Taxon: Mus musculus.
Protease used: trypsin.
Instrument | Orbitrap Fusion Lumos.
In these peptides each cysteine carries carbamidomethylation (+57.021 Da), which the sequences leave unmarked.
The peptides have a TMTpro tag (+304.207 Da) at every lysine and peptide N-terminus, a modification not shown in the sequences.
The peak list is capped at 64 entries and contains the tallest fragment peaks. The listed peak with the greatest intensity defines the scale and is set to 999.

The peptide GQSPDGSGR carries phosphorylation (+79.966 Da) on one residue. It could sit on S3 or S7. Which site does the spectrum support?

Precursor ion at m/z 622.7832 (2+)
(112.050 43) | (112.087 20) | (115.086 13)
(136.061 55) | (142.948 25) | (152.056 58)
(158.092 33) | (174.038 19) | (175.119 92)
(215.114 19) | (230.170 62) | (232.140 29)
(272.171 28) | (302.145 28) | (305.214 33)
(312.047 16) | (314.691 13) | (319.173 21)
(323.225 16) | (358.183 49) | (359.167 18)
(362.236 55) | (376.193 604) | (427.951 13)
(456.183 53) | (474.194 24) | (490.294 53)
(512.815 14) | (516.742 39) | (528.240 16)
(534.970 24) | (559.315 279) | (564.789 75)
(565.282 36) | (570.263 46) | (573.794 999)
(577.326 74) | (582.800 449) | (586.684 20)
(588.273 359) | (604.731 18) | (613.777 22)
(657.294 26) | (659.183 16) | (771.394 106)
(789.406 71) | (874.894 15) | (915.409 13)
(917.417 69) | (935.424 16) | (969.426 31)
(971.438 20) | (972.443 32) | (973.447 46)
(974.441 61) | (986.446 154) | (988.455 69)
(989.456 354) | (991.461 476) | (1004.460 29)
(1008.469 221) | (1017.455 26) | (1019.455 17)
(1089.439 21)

S3 bears the modification, and the peptide is GQS(+79.97)PDGSGR. y3 at 319.173, y4 at 376.193 and y6 at 588.273 can be explained by S3 but not by S7.

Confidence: high
Peak identities: {"175.119": "y1", "232.140": "y2", "319.173": "y3", "376.193": "y4", "588.273": "y6", "362.236": "b1", "490.294": "b2", "657.294": "b3", "158.092": "y1-NH3", "215.114": "y2-NH3", "302.145": "y3-NH3", "358.183": "y4-H2O", "359.167": "y4-NH3", "474.194": "y5-NH3", "570.263": "y6-H2O", "559.315": "b3-H3PO4", "771.394": "b5-H3PO4", "573.794": "parent-H3PO4++", "613.777": "parent-H2O++", "112.087": "immonium R-NH3", "305.214": "cleaved tag"}